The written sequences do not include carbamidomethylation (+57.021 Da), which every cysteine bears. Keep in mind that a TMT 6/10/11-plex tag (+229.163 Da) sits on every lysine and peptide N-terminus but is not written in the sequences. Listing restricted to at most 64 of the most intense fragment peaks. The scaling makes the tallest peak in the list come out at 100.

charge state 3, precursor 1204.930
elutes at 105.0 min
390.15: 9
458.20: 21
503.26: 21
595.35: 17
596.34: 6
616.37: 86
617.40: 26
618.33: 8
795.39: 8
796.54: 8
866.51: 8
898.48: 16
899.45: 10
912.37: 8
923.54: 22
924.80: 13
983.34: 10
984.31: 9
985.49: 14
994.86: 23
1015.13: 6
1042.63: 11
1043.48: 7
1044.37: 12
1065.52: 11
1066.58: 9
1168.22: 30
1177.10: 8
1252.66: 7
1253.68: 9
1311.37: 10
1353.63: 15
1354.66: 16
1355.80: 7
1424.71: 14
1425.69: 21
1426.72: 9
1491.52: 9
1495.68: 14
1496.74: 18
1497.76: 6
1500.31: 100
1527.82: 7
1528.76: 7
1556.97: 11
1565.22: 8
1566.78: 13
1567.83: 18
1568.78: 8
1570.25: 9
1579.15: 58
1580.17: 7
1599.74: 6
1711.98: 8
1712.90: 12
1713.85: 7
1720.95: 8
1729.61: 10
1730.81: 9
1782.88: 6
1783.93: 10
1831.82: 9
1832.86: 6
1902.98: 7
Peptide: CLLPGQSGPLCDALATYAAACQAAGATVHPWR
Certainty: 0.99
Competing matches: none in contention
Formula: C154[13C]4H247N44[15N]O46S3 | Intensity explained: 42% | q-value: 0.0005 | Protein match: IgGFc-binding protein (FCGBP, Q9Y6R7) | Organism: Homo sapiens
Peak labels: 616.37 b3, 617.40 b3 iso1, 923.54 y8, 458.20 y3, 503.26 b2, 595.35 y4, 898.48 b6, 1353.63 y12, 1424.71 y13, 1495.68 y14, 985.49 b7, 1566.78 y15, 1065.52 y10, 1042.63 b8, 899.45 b6 iso1, 390.15 b1, 1066.58 y10 iso1, 795.39 y6, 1711.98 b14, 866.51 y7, 1252.66 b10, 1527.82 b12, 1528.76 b12 iso1, 1015.13 b17-H2O^2+, 596.34 y4 iso1, 1782.88 b15

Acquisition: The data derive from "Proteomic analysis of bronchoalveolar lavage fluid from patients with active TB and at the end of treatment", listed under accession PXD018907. organism=Homo sapiens. Sample conditions: material: bronchoalveolar lavage fluid supernatant; mixed groups: active TB pretreatment and end of treatment in one TMT set; extract: albumin and IgG depleted, C18 StageTip fractionated peptides; fraction: fraction 9. The digesting enzyme was trypsin. Instrument = Orbitrap Fusion Lumos; fragmentation = CID. Fragment tolerance: 0.5 m/z.